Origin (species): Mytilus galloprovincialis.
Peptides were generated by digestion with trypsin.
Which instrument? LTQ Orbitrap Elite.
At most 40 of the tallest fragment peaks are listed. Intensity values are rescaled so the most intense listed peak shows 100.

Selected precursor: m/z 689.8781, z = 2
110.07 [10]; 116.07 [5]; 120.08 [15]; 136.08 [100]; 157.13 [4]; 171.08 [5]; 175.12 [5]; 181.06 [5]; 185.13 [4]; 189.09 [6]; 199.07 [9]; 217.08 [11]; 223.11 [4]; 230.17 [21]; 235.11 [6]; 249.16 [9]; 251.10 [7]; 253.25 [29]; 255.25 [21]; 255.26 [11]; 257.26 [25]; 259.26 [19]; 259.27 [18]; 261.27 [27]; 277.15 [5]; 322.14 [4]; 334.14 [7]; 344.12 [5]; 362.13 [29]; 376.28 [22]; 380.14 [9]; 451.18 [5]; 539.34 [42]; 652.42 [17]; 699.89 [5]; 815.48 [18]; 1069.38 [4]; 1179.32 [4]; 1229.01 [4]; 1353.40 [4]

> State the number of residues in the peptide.
9 residues long.

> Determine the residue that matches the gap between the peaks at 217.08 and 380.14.
The observed gap, 163.06, agrees with the residue mass of tyrosine (Y), 163.06.

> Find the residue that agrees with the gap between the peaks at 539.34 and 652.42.
The observed gap, 113.08, agrees with the residue mass of leucine or isoleucine (L/I), 113.08.

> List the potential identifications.
ESYAIYIYK(+229.16), 0.99

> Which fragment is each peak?
mz,ion
376.28,y1 +K(+229.16)
539.34,y2 +Y
652.42,y3 +I
815.48,y4 +Y
217.08,b2 +ES
380.14,b3 +Y
451.18,b4 +A
199.07,b2-H2O
362.13,b3-H2O
189.09,a2
157.13,int AI-CO
185.13,int AI
223.11,int SY-CO
235.11,int YA
249.16,int IY-CO
251.10,int SY
277.15,int IY
322.14,int SYA
136.08,imm. Y
230.17,tag ion

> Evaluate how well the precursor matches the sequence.
We calculate m/z 689.8764, so the error is +2.4 ppm.

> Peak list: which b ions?
b2, b3 and b4.